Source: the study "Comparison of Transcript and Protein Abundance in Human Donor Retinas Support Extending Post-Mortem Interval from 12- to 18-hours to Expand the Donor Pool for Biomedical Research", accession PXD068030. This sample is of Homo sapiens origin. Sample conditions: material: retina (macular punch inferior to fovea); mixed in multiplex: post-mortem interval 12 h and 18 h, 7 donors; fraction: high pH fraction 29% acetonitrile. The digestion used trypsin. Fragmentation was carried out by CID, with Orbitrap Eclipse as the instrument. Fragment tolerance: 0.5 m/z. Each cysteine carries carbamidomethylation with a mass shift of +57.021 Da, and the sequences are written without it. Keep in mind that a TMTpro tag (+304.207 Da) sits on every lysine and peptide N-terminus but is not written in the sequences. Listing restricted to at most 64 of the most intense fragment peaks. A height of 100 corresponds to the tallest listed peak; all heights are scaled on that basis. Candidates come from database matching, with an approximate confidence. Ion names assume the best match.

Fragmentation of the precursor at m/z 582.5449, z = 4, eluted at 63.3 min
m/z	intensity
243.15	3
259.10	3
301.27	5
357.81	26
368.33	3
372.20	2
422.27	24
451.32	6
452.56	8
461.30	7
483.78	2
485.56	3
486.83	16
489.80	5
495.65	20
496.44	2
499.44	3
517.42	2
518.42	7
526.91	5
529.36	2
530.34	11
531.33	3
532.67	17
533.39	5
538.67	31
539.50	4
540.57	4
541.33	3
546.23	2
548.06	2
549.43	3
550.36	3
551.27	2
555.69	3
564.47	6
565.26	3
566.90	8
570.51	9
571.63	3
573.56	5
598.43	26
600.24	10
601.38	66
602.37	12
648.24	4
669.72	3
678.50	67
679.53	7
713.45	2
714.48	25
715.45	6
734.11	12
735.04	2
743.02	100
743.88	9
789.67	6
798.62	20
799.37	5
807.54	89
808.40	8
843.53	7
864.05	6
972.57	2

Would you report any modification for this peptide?
Negative.

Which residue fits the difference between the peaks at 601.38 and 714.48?
It works out to 113.10, which fits leucine or isoleucine (L/I) (residue mass 113.08).

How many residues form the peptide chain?
Peptide length = 14 residues.

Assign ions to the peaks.
ion	m/z
y8++	743.02
y9++	807.54
y7++	678.50
b4	601.38
y9+++	538.67
b5++	357.81
y6++	598.43
b5	714.48
b6++	422.27
y9-H2O++	798.62
y8+++	495.65
b7++	486.83
b4 iso1	602.37
y8-H2O++	734.11
b3	530.34
y11+++	600.24
y2-H2O or y10-H2O+++	570.51
b8++	566.90
b6	843.53
y10++	864.05
b5 iso1	715.45
y1	451.32
b3 iso1	531.33
b7	972.57

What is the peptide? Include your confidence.
GPAAIEECCNWFHK
ID confidence: near certain

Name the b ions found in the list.
b3, b4, b5, b6, b7 and b8.

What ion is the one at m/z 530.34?
Peak m/z 530.34 -> b3: the first 3 residues (GPA), charge 1+.